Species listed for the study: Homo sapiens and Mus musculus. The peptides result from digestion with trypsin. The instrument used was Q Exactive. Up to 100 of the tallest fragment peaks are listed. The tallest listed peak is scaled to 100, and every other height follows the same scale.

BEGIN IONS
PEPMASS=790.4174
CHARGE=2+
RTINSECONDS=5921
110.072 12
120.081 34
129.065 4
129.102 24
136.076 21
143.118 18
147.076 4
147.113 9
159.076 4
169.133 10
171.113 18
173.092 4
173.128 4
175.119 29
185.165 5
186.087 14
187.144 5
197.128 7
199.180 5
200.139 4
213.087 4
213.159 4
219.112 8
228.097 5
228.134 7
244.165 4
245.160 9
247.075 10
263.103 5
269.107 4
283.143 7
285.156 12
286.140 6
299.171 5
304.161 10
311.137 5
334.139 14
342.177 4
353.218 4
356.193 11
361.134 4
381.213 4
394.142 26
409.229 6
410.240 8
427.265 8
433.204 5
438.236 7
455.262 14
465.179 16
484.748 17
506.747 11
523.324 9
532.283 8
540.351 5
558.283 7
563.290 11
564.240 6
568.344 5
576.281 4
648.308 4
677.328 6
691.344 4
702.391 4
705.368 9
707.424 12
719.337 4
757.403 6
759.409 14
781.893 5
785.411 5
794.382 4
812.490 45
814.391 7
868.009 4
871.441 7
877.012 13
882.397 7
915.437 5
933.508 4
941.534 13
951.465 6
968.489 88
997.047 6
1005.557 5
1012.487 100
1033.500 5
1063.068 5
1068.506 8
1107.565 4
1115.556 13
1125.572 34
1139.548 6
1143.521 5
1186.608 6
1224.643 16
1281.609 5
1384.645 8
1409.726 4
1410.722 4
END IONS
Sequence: GIGQVLPTHLMEER (99%)
Modified residues: none | Theoretical neutral mass: 1578.8188 Da | Share of listed intensity explained: 36% | Bond coverage: 12 of 13 | From protein: Focal adhesion kinase 1 (PTK2, Q05397) | Taxon: Homo sapiens | Observed mass: 1578.820 Da | Stretches of unproven order: G1-I2
Identified fragments:
H immonium	110.072
a2+	143.118
b2+	171.113
y1+	175.119
a3+	200.139
b3+	228.134
GQV internal	285.156
IGQ internal	299.171
y2+	304.161
b4+	356.193
a5+	427.265
y3+	433.204
b5-NH3+	438.236
b5+	455.262
y8++	506.747
a6+	540.351
y9++	563.290
y4+	564.240
b6+	568.344
y5+	677.328
y12++	705.368
y6+	814.391
y7+	915.437
y8+	1012.487
y9-H2O+	1107.565
y9+	1125.572
y10+	1224.643
y12+	1409.726
y12+ isotope	1410.722